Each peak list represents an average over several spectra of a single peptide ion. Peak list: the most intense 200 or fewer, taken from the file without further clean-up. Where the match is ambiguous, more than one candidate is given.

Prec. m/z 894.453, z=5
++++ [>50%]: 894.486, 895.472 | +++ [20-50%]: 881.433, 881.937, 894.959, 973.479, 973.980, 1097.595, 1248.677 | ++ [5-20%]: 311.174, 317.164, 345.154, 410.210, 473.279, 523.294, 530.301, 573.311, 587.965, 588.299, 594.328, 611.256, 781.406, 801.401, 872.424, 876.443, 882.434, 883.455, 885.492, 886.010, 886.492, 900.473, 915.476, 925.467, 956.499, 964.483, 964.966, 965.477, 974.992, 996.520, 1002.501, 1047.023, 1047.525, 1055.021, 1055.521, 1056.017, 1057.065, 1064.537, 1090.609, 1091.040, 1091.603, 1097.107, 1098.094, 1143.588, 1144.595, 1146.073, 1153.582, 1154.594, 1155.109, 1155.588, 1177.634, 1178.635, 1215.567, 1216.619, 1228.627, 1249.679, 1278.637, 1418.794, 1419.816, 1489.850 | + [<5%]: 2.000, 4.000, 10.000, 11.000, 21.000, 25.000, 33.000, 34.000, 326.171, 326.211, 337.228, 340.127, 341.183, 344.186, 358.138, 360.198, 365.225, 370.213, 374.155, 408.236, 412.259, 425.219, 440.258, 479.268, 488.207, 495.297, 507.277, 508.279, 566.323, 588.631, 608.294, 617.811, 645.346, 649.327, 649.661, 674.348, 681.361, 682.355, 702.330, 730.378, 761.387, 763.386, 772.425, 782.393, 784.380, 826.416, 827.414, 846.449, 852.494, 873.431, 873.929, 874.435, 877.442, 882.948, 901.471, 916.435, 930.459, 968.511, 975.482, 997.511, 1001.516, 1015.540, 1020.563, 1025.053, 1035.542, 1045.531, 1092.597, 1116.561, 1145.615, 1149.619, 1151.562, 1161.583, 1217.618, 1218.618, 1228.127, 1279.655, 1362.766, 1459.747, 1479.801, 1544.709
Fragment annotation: y4 = 408.236, y5 = 479.268, y12 = 1278.637, y17²⁺ = 881.433, y17³⁺ = 587.965, y19²⁺ = 973.479, y19³⁺ = 649.327, y20²⁺ = 1047.023, y25³⁺ = 883.455, b3 = 374.155, b7 = 702.330, b8 = 801.401, b9 = 900.473, y17-H2O²⁺ = 872.424, y18-NH3²⁺ = 916.435, y19-H2O²⁺ = 964.483, y19-NH3²⁺ = 964.966, y22-NH3²⁺ = 1146.073, b8-NH3 = 784.380, b10-NH3 = 996.520, b20-H2O²⁺ = 1015.540, a7 = 674.348, y17³⁺+i = 588.299, y17³⁺+2i = 588.631, y19³⁺+i = 649.661, y17²⁺+i = 881.937, y17²⁺+2i = 882.434, y17²⁺+3i = 882.948, b9+i = 901.471, y19-NH3²⁺+i = 965.477, y19²⁺+i = 973.980, b10-NH3+i = 997.511, y20²⁺+i = 1047.525, y12+i = 1279.655
Interpretation: MQNAGSLVVLGSINADHILNLQSFPSPGETVTGNHYQVAFGGK
Confidence: fairly confident
PTMs: none
Calculated monoisotopic mass: 4467.2281 Da
Cleavages seen: 11 of 42
Order not fixed by the main ion series: M1-N3, A4-L7, L10-I18, L19-S23, P25-S26, P27-V31, T32-V38, F40-K43

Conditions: Species sampled: Escherichia coli. Frag. method: HCD.